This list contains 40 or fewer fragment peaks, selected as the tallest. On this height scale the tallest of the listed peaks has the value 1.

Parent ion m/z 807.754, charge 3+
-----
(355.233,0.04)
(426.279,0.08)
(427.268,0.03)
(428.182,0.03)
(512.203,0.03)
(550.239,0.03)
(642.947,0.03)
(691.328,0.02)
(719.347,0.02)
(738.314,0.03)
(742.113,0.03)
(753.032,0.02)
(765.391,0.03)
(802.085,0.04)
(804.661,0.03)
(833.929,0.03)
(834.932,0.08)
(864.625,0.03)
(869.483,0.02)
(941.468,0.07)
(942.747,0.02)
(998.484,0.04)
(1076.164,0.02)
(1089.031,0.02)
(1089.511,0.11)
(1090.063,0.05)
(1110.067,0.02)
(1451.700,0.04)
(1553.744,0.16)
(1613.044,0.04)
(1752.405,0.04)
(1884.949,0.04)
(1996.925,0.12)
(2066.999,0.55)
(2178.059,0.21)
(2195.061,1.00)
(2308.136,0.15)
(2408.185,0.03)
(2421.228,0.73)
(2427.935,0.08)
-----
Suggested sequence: LLQADDVITNNGK(cam)TVNGVDYSK
Match probability: 30%
Neutral mass: 2420.240 Da
What each peak is: 355.23 b3, 833.93 y15^2, 998.48 y18^2, 1089.03 y20-18^2, 1089.51 y20-17^2, 1553.74 y14, 2067.00 y19, 2178.06 y20-17, 2195.06 y20, 2308.14 y21, 2421.23 prec

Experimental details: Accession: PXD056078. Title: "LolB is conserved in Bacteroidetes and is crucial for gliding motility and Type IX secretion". The specimen is from Flavobacterium johnsoniae. enzyme=trypsin. Spectra from timsTOF Pro.